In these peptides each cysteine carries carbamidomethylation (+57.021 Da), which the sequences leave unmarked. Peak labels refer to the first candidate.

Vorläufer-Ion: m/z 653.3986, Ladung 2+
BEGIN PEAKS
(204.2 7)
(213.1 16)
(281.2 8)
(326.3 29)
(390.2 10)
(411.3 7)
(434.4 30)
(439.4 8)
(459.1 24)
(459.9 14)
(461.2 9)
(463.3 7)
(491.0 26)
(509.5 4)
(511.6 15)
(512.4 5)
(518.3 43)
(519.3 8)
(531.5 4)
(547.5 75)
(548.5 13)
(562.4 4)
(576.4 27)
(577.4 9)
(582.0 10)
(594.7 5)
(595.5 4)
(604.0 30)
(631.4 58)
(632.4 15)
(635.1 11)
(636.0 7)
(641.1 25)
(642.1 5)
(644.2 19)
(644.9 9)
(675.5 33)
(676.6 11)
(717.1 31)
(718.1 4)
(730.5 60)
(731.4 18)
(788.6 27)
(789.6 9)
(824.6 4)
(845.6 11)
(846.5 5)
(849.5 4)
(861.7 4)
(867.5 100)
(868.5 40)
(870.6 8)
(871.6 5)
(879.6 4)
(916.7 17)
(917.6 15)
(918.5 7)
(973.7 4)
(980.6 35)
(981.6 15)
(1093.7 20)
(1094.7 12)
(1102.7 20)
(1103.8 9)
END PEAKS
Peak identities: y2 (204.2), b2 (213.1), b3 (326.3), y4 (390.2), a4 (411.3), y9 2+ (434.4), b4 (439.4), b9 2+ (459.1), y5 (461.2), y10 2+ (491.0), y6 (518.3), y6 isotope (519.3), y11 2+ (547.5), b5 (576.4), b5 isotope (577.4), y12 2+ (604.0), y7 (631.4), y7 isotope (632.4), b6 (675.5), b6 isotope (676.6), y8 (730.5), y8 isotope (731.4), b7 (788.6), b7 isotope (789.6), b8 (845.6), b8 isotope (846.5), y9-H2O (849.5), y9 (867.5), y9 isotope (868.5), b9 (916.7), b10 (973.7), y10 (980.6), y10 isotope (981.6), y11 (1093.7), y11 isotope (1094.7), b11 (1102.7), b11 isotope (1103.8)
Peptide matches: {"VLLLHVLGAGEGK": "99%"}
Mods: none
Elemental formula: C60H104N16O16
Calculated mass: 1304.7816 Da
Intensity explained: 78%
Bond coverage: 11 of 12
From protein: FAS1 domain-containing protein (CHLRE_16g693950v5, A0A2K3CSC7)
Observed mass: 1304.783 Da
Order taken from the database: G12-K13

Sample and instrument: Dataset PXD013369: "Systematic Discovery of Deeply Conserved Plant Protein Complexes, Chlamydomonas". The sample material stems from Chlamydomonas reinhardtii. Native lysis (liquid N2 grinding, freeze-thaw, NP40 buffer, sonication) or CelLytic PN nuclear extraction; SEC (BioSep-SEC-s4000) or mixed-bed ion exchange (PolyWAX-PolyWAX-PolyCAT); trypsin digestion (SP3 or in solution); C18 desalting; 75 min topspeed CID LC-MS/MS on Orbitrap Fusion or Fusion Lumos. Sample conditions: run type: fraction series; strain: UTEX 2337 (cell wall-less); material: whole cells; extract: nuclear extract (CelLytic PN kit); method: size exclusion fractionation (BioSep-SEC-s4000), Orbitrap Fusion; fraction: 27. Digestion enzyme: trypsin. Fragment tolerance: 0.5 m/z.